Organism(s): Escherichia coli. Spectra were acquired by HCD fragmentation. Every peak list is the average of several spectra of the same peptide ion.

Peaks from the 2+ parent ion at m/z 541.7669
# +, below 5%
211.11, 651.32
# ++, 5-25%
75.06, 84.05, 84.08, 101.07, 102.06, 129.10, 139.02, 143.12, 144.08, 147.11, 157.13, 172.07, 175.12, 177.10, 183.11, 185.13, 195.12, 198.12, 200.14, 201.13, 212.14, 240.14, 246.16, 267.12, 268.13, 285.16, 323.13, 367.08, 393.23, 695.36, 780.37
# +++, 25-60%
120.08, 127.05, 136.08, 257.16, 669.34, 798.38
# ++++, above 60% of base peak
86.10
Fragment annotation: 84.05 is imm E-H2O, 86.10 is imm L/I, 102.06 is imm E, 120.08 is imm F, 144.08 is a1, 172.07 is b1, 175.12 is y1, 246.16 is y2, 257.16 is a2, 268.13 is b2-NH3, 285.16 is b2, 393.23 is y3, 651.32 is y5-H2O, 669.34 is y5, 780.37 is y6-H2O, 798.38 is y6
Leading candidate: (+57.02)-NLEEFFAR
Est. probability: 0.99
Alternative assignments: -
PTMs: carbamidomethylation on the N-terminus
Elemental formula: C49H71N13O15
Monoisotopic mass: 1081.5193 Da
Intensity explained: 63%
Source protein: NADH-quinone oxidoreductase subunit F (nuoF, P31979)
Location: 341-348
Taxon: Escherichia coli